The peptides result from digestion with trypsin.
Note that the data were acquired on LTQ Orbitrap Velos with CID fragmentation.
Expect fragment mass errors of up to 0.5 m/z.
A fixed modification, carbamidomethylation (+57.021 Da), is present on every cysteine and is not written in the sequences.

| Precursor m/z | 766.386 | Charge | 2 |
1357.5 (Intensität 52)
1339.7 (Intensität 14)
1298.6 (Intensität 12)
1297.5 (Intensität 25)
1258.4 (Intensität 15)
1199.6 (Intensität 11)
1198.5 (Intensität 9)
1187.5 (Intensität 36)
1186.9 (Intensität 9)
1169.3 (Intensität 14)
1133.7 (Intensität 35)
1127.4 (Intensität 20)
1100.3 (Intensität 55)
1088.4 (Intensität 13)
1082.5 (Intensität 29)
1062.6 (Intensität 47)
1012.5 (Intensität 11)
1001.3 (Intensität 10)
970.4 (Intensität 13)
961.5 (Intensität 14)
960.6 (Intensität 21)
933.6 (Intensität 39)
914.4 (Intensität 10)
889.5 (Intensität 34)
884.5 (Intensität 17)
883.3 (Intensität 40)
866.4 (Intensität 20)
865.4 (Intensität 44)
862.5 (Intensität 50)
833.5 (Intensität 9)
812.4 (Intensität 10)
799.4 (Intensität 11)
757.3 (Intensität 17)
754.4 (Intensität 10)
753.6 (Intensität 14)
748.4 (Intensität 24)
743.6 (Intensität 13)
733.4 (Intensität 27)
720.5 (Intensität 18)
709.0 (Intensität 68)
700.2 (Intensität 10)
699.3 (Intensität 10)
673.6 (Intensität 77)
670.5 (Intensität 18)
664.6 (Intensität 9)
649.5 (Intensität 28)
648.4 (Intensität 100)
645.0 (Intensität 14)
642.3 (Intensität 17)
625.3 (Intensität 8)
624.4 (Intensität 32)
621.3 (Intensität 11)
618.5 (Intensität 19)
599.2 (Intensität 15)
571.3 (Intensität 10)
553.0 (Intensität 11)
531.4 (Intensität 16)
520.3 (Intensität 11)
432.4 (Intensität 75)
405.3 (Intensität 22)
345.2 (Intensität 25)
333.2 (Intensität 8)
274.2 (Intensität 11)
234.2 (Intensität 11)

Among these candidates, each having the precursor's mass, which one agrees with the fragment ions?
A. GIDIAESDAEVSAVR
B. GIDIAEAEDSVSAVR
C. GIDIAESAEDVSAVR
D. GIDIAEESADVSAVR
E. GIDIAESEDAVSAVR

Answer B: GIDIAEAEDSVSAVR. The b and y ions that match come to 13 for A, 19 for B, 14 for C, 13 for D and 13 for E.

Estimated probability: 99%
Peaks accounted for: 274.2 y2, 345.2 y3, 432.4 y4, 531.4 y5, 571.3 a6, 599.2 b6, 618.5 y6, 670.5 b7, 733.4 y7, 757.3 precursor-H2O++, 799.4 b8, 862.5 y8, 914.4 b9, 933.6 y9, 1001.3 b10, 1062.6 y10, 1082.5 b11-H2O, 1133.7 y11, 1187.5 b12, 1339.7 b14-H2O, 1357.5 b14